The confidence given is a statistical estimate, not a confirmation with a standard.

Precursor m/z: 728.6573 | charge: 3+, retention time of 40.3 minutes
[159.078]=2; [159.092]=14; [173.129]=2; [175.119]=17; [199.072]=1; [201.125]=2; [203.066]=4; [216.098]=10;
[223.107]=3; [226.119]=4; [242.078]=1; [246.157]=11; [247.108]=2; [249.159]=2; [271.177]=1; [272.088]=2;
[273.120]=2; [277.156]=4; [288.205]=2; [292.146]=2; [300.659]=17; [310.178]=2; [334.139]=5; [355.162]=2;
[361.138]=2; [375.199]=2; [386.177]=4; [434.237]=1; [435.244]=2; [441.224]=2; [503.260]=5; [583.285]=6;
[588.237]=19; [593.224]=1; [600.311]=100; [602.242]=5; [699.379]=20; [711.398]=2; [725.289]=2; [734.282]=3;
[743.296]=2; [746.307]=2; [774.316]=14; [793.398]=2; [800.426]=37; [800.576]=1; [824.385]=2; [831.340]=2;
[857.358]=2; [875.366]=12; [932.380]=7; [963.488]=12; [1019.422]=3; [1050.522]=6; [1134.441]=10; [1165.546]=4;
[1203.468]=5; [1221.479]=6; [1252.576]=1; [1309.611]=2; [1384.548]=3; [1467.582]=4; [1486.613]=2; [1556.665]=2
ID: GRGDSDWTGSDSYTVPQEAR (prob. 99%)
Molecular formula: C90H134N28O36
Mass error: -0.7 ppm
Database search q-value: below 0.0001
From protein: Hydrolase or acyltransferase (Pden_1652, A1B2K5)
Protein's organism: Paracoccus denitrificans
Measured neutral mass: 2182.950 Da
Residues the ladder does not order: G1-D4, S5-D6
Ion assignments:
[159.078]=2 int TG; [159.092]=14 Imm-W; [173.129]=2 int TV-CO; [175.119]=17 y1; [199.072]=1 ?; [201.125]=2 int TV; [203.066]=4 int DS; [216.098]=10 ?;
[223.107]=3 ?; [226.119]=4 int PQ; [242.078]=1 ?; [246.157]=11 y2; [247.108]=2 ?; [249.159]=2 ?; [271.177]=1 ?; [272.088]=2 ?;
[273.120]=2 ?; [277.156]=4 ?; [288.205]=2 ?; [292.146]=2 y5-NH3 2+; [300.659]=17 y5 2+; [310.178]=2 ?; [334.139]=5 ?; [355.162]=2 int PQE;
[361.138]=2 int TGSD; [375.199]=2 y3; [386.177]=4 b4; [434.237]=1 ?; [435.244]=2 ?; [441.224]=2 ?; [503.260]=5 y4; [583.285]=6 y10 2+;
[588.237]=19 b6; [593.224]=1 ?; [600.311]=100 y5; [602.242]=5 b12-H2O 2+; [699.379]=20 y6; [711.398]=2 ?; [725.289]=2 ?; [734.282]=3 b14-H2O 2+;
[743.296]=2 b14 2+; [746.307]=2 ?; [774.316]=14 b7; [793.398]=2 ?; [800.426]=37 y7; [800.576]=1 ?; [824.385]=2 ?; [831.340]=2 ?;
[857.358]=2 b8-H2O; [875.366]=12 b8; [932.380]=7 b9; [963.488]=12 y8; [1019.422]=3 b10; [1050.522]=6 y9; [1134.441]=10 b11; [1165.546]=4 y10;
[1203.468]=5 b12-H2O; [1221.479]=6 b12; [1252.576]=1 y11; [1309.611]=2 y12; [1384.548]=3 b13; [1467.582]=4 b14-H2O; [1486.613]=2 ?; [1556.665]=2 ?

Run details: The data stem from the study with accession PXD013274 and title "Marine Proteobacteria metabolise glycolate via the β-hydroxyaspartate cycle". This sample is of Paracoccus denitrificans PD1222 origin. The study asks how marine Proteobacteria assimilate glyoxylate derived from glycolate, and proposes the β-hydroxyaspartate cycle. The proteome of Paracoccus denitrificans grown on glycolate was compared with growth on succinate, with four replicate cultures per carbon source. Sample conditions: strain: PD1222; material: cells; time: mid-exponential phase; extract: SDS lysate, tryptic peptides (SP3). The proteins had been digested by trypsin. Note that the instrument was Q Exactive.